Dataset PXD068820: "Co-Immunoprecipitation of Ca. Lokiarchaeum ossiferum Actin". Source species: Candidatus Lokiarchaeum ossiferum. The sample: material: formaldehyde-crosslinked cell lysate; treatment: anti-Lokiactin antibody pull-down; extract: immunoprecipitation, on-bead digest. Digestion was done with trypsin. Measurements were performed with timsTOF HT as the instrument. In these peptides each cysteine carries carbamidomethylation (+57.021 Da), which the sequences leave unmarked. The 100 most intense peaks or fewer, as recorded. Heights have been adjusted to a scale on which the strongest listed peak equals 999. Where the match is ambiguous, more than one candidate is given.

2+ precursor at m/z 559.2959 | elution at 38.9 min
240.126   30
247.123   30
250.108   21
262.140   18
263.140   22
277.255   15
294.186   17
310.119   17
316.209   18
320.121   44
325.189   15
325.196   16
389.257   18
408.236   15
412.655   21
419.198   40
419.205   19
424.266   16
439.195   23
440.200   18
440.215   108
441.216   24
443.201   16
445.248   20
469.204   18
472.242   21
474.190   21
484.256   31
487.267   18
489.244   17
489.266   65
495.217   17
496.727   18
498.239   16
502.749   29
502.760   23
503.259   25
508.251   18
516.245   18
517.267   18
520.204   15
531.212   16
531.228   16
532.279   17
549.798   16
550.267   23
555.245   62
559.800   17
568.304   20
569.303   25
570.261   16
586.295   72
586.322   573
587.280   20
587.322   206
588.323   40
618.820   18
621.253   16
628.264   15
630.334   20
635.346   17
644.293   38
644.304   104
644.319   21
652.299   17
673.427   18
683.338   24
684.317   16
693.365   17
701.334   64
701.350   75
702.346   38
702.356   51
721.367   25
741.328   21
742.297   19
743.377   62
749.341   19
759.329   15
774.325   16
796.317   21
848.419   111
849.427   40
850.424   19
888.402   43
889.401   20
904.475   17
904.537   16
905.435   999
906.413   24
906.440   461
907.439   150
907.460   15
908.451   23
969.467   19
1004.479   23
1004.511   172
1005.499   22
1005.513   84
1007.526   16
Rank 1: IVGFDPNIDK
Estimated confidence: very strong
Modified residues: none
Elemental formula: C51H80N12O16
Theoretical neutral mass: 1116.5815 Da
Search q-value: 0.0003
Protein: Thiol:disulfide interchange protein DsbD (NEF87_001335, A0ABY6HNR5)
Residues: 100-109
Protein's organism: Candidatus Lokiarchaeum
Order not fixed by the main ion series: D9-K10
Peaks accounted for: y2 = 262.140, internal PNI = 325.189, internal VGFD = 419.198, internal DPNI = 440.215, internal DPNI isotope = 441.216, y4-NH3 = 472.242, y4 = 489.266, y9^2 = 502.760, y9^2 isotope = 503.259, b5 = 532.279, y5 = 586.322, y5 isotope = 587.322, y5 2nd isotope = 588.323, y6-H2O = 683.338, y6-NH3 = 684.317, y6 = 701.350, y6 isotope = 702.356, b7 = 743.377, y7 = 848.419, y7 isotope = 849.427, y7 2nd isotope = 850.424, y8 = 905.435, y8 isotope = 906.440, y8 2nd isotope = 907.439, y9 = 1004.511, y9 isotope = 1005.513